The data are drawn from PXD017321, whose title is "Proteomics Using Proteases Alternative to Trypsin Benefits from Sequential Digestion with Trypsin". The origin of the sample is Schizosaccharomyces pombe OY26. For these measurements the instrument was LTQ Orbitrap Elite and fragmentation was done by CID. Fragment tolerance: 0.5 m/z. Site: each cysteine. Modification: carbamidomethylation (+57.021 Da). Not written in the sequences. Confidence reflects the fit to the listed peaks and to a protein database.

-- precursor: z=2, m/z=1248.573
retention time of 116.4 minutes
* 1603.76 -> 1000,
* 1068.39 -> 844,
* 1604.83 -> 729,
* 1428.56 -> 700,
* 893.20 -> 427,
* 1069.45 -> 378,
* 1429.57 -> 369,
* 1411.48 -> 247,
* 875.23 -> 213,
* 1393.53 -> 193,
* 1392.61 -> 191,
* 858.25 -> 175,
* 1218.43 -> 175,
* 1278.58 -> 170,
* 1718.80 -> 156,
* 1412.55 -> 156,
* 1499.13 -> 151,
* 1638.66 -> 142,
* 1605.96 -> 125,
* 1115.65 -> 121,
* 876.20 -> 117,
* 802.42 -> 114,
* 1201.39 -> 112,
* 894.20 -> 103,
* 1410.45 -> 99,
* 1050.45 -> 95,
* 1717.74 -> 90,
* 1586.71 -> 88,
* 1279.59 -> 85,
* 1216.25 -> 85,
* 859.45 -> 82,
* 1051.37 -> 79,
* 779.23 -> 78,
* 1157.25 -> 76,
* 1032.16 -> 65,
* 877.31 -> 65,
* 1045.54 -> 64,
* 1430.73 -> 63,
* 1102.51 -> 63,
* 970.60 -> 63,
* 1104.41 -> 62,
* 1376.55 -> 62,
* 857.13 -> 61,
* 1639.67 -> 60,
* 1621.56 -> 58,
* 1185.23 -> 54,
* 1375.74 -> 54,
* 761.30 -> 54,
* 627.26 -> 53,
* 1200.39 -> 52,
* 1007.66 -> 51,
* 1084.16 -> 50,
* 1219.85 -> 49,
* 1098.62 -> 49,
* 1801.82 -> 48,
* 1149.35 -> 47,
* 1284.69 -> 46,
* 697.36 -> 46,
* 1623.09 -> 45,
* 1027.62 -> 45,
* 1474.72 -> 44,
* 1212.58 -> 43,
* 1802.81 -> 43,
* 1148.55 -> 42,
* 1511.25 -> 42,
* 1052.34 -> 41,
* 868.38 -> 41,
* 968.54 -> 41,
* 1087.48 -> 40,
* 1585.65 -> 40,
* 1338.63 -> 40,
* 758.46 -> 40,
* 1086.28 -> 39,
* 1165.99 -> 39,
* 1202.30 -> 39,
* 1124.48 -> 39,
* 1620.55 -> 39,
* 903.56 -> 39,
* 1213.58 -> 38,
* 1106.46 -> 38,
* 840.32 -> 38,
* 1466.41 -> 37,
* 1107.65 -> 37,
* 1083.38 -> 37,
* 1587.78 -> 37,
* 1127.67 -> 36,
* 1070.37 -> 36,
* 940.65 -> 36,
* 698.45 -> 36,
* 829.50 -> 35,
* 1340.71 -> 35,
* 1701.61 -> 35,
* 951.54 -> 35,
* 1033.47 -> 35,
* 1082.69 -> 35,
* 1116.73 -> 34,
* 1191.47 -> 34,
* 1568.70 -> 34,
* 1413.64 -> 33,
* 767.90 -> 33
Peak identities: 779.23 b7, 840.32 y7-H2O, 858.25 y7, 859.45 y7+i, 875.23 b8-H2O, 893.20 b8, 894.20 b8+i, 1050.45 y9-H2O, 1068.39 y9, 1069.45 y9+i, 1086.28 b10-H2O, 1104.41 b10, 1200.39 b11-H2O, 1201.39 b11-NH3, 1202.30 b11-NH3+i, 1218.43 b11, 1278.58 y11, 1279.59 y11+i, 1392.61 y12, 1393.53 y12+i, 1410.45 b13-H2O, 1411.48 b13-NH3, 1412.55 b13-NH3+i, 1428.56 b13, 1429.57 b13+i, 1585.65 y14-H2O, 1586.71 y14-NH3, 1587.78 y14-NH3+i, 1603.76 y14, 1604.83 y14+i, 1620.55 b15-H2O, 1621.56 b15-NH3, 1638.66 b15, 1639.67 b15+i, 1717.74 y15
Suggested sequence: DVSCDTTNPNNPIPIYNVNTTF [fairly high]
PTMs: only the fixed ones; Elemental formula: C107H162N28O39S; Theoretical neutral mass: 2495.1275 Da; Backbone bonds with an ion: 6 of 21; Organism: Schizosaccharomyces pombe; Measured neutral mass: 2495.131 Da